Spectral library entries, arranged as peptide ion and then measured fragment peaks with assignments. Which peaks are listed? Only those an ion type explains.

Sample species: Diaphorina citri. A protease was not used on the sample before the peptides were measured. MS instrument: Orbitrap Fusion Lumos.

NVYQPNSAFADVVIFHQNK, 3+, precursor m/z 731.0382
1. [101.071,5.6] imm. Q
2. [110.071,35.0] imm. H
3. [120.081,27.9] imm. F
4. [129.102,60.7] y1-H2O
5. [136.076,100.0] imm. Y
6. [159.076,5.4] int(SA)
7. [186.123,79.4] a2
8. [187.071,4.4] int(AD)
9. [212.103,14.0] int(PN)
10. [214.118,39.0] b2
11. [226.118,5.3] int(QP)
12. [261.157,4.8] y2
13. [292.129,19.7] int(YQ)
14. [299.135,9.6] int(PNS)
15. [370.171,6.5] int(PNSA)
16. [372.188,4.5] y3-NH3
17. [377.182,18.5] b3
18. [389.218,5.2] y3
19. [526.272,15.8] y4
20. [656.320,4.9] y5-NH3
21. [673.340,16.5] y5
22. [786.428,15.9] y6
23. [835.424,7.9] y15-NH3²⁺
24. [843.934,33.7] y15²⁺
25. [885.498,10.8] y7
26. [898.951,5.2] y16-H2O²⁺
27. [899.458,10.5] y16-NH3²⁺
28. [984.572,6.2] y8
29. [1099.596,9.7] y9
30. [1170.624,9.0] y10
31. [1317.693,7.9] y11
Posterior probability: 0.99

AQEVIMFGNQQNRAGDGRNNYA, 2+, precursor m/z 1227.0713
1. [120.081,3.0] imm. F
2. [183.078,1.6] b2-NH3
3. [200.103,14.7] b2
4. [229.117,1.2] int(EV)
5. [329.144,21.1] b3
6. [342.202,1.2] int(EVI)
7. [357.177,1.8] int(QEV)
8. [400.216,1.6] a4
9. [428.215,15.6] b4
10. [513.305,1.8] a5
11. [541.296,7.9] b5
12. [677.301,1.8] y6-NH3
13. [694.325,100.0] y6
14. [809.356,1.8] y7
15. [866.369,2.4] y8
16. [891.403,4.7] y16²⁺
17. [937.410,7.3] y9
18. [986.981,2.9] b18²⁺
19. [1043.989,2.1] b19²⁺
20. [1063.006,12.2] y19²⁺
21. [1101.015,6.6] b20²⁺
22. [1183.047,5.2] y21-NH3²⁺
23. [1191.559,22.8] y21²⁺
24. [1218.561,46.6] parent-NH3²⁺
25. [1617.698,5.2] y15-NH3
26. [1759.819,29.0] b16
Posterior probability: 0.99